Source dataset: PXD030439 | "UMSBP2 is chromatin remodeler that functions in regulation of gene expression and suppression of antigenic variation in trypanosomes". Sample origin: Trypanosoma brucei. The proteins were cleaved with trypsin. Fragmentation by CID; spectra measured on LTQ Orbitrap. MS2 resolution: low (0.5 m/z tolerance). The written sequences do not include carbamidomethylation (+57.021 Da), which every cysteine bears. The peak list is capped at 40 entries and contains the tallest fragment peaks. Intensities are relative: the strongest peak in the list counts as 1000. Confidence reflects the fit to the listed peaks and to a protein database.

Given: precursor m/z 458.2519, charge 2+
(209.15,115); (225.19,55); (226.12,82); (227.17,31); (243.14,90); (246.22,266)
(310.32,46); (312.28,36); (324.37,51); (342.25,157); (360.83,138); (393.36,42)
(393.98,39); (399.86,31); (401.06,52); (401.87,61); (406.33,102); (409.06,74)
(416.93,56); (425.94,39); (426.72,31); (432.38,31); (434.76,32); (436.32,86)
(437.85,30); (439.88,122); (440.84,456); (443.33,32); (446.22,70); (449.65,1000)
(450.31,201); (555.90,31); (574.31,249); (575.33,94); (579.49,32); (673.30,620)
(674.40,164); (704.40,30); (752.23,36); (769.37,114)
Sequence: NKVTYYK
Match confidence: near certain
Mods: none
Molecular formula: C43H66N10O12
Calculated monoisotopic mass: 914.4862 Da
Precursor mass error: +3.4 ppm
Matched intensity: 54%
From protein: Dihydrolipoyl dehydrogenase (Q04933)
Protein positions: 115-121
Measured neutral mass: 914.489 Da
Residues the ladder does not order: N1-K2
Labelled peaks: b2-H2O at 225.19; b2-NH3 at 226.12; b2 at 243.14; y2 at 310.32; b3 at 342.25; b4 at 443.33; p-H2O^2 at 449.65; y4 at 574.31; y4 isotope at 575.33; y5 at 673.30; y5 isotope at 674.40; b6 at 769.37